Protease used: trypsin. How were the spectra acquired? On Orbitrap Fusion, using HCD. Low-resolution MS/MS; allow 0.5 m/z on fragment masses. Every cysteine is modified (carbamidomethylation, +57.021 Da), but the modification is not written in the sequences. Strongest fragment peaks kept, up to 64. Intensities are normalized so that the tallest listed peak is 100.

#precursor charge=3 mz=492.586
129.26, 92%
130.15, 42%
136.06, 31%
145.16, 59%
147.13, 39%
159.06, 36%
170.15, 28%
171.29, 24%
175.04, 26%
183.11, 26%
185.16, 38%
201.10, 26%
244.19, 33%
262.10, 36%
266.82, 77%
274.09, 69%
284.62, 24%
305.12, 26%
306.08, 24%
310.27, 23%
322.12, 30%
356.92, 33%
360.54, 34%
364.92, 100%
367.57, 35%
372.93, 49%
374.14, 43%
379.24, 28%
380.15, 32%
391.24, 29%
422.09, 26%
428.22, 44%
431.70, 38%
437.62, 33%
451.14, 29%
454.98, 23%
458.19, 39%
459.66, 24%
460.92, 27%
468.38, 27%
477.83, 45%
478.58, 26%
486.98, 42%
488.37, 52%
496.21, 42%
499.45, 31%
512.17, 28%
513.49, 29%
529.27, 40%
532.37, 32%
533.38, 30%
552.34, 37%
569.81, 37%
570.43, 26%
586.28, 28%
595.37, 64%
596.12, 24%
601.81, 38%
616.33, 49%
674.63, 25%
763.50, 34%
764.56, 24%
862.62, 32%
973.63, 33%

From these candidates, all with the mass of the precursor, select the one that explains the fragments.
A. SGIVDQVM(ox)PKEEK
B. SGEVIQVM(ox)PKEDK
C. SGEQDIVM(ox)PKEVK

Pick B, SGEVIQVM(ox)PKEDK. A count of matched b and y ions gives 5 for A, 13 for B and 6 for C.

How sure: 99%
Ion assignments:
m/z 147.13: y1
m/z 262.10: y2
m/z 391.24: y3
m/z 616.33: y5
m/z 763.50: y6
m/z 431.70: y7(2+)
m/z 496.21: y8(2+)
m/z 552.34: y9(2+)
m/z 601.81: y10(2+)
m/z 145.16: b2
m/z 274.09: b3